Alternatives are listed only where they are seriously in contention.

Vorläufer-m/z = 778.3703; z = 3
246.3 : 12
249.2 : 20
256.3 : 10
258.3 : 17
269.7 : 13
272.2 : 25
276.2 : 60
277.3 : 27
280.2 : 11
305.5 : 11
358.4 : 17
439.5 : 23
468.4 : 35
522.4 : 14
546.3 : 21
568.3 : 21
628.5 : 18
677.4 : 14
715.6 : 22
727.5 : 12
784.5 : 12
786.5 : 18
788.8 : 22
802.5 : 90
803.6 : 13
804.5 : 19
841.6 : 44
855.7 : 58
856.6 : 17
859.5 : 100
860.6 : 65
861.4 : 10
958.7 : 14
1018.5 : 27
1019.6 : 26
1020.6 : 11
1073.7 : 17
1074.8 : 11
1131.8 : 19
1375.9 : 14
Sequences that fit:
1. (+304.21)-YC(+57.02)VQYLEDVGSFEYTR, confident, 99%
Mods: an iTRAQ 8-plex tag on the N-terminus and carbamidomethylation on C2
Formula: C98[13C]7H153N24[15N]O33S
Calculated mass: 2332.0989 Da
Precursor error: -4.2 ppm
Neutral mass: 2332.089 Da
Residues whose order the peaks leave open: T15-R16
Identified fragments:
258.3 → y_2-H2O
276.2 → y_2
358.4 → y_5 2+
439.5 → y_3
468.4 → b_1
568.3 → y_4
628.5 → b_2
715.6 → y_5
727.5 → b_3
784.5 → y_6-H2O
802.5 → y_6
803.6 → y_6 M+1
855.7 → b_4
856.6 → b_4 M+1
859.5 → y_7
860.6 → y_7 M+1
958.7 → y_8
1018.5 → b_5
1073.7 → y_9
1074.8 → y_9 M+1
1131.8 → b_6
1375.9 → b_8

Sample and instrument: organism=Rattus rattus. Recorded for this sample: material: INS-1E insulinoma cells; strain: INS-1E. enzyme=trypsin. Instrument = LTQ Orbitrap Velos; fragmentation = CID. MS2 resolution: low (0.5 m/z tolerance).